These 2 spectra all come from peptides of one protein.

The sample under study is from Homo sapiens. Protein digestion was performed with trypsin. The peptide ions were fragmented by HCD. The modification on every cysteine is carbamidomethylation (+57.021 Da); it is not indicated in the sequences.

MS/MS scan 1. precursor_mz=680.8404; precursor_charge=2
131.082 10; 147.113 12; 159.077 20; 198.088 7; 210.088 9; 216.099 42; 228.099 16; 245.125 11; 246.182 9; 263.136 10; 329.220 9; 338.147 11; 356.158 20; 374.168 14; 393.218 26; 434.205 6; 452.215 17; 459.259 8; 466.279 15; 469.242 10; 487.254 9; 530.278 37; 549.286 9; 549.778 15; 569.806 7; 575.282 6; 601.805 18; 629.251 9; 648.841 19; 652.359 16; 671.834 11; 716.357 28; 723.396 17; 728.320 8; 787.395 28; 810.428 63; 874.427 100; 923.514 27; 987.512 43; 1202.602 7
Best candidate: GTSQLSAWHM(+15.99)VK (confidence 0.99)
Annotated peaks:
131.082 10 "a2"; 147.113 12 "y1"; 159.077 20 "b2"; 198.088 7 "SQ-H2O internal"; 210.088 9 "none"; 216.099 42 "SQ internal"; 228.099 16 "b3-H2O"; 245.125 11 "none"; 246.182 9 "y2"; 263.136 10 "none"; 329.220 9 "y3-CH4SO"; 338.147 11 "none"; 356.158 20 "b4-H2O"; 374.168 14 "b4"; 393.218 26 "y3"; 434.205 6 "none"; 452.215 17 "none"; 459.259 8 "a5"; 466.279 15 "y4-CH4SO"; 469.242 10 "b5-H2O"; 487.254 9 "b5"; 530.278 37 "y4"; 549.286 9 "y9-H2O++"; 549.778 15 "y9-NH3++"; 569.806 7 "y10-CH4SO++"; 575.282 6 "none"; 601.805 18 "y10++"; 629.251 9 "none"; 648.841 19 "precursor-CH4SO++"; 652.359 16 "y5-CH4SO"; 671.834 11 "precursor-H2O++"; 716.357 28 "y5"; 723.396 17 "y6-CH4SO"; 728.320 8 "none"; 787.395 28 "y6"; 810.428 63 "y7-CH4SO"; 874.427 100 "y7"; 923.514 27 "y8-CH4SO"; 987.512 43 "y8"; 1202.602 7 "y10"

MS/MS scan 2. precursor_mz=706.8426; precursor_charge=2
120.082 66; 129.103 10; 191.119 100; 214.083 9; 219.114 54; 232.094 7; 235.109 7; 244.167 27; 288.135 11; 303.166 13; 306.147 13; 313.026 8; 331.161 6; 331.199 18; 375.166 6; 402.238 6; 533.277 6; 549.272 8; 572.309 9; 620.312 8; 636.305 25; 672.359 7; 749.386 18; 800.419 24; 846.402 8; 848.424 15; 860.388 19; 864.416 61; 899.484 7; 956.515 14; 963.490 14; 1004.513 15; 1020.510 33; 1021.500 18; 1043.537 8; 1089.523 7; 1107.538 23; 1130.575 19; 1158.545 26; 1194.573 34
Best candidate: AFSSGVDLSM(+15.99)ASPK (confidence 0.99)
Annotated peaks:
120.082 66 "immonium F"; 129.103 10 "y1-H2O"; 191.119 100 "a2"; 214.083 9 "SSG-H2O internal"; 219.114 54 "b2"; 232.094 7 "SSG internal"; 235.109 7 "FS internal"; 244.167 27 "y2"; 288.135 11 "b3-H2O"; 303.166 13 "none"; 306.147 13 "b3"; 313.026 8 "none"; 331.161 6 "SSGV internal"; 331.199 18 "y3"; 375.166 6 "b4-H2O"; 402.238 6 "y4"; 533.277 6 "none"; 549.272 8 "b6"; 572.309 9 "y6-CH4SO"; 620.312 8 "none"; 636.305 25 "y6"; 672.359 7 "none"; 749.386 18 "y7"; 800.419 24 "y8-CH4SO"; 846.402 8 "b9-H2O"; 848.424 15 "none"; 860.388 19 "none"; 864.416 61 "b9"; 899.484 7 "y9-CH4SO"; 956.515 14 "y10-CH4SO"; 963.490 14 "y9"; 1004.513 15 "none"; 1020.510 33 "y10"; 1021.500 18 "none"; 1043.537 8 "y11-CH4SO"; 1089.523 7 "y11-H2O"; 1107.538 23 "y11"; 1130.575 19 "y12-CH4SO"; 1158.545 26 "none"; 1194.573 34 "y12"

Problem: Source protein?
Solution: E3 ubiquitin-protein ligase RNF135 (RNF135, Q8IUD6).

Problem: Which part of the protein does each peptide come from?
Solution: AFSSGVDLSMASPK (173-186), GTSQLSAWHMVK (353-364).

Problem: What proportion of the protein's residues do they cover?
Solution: That is 26 of 432 residues, so 6%.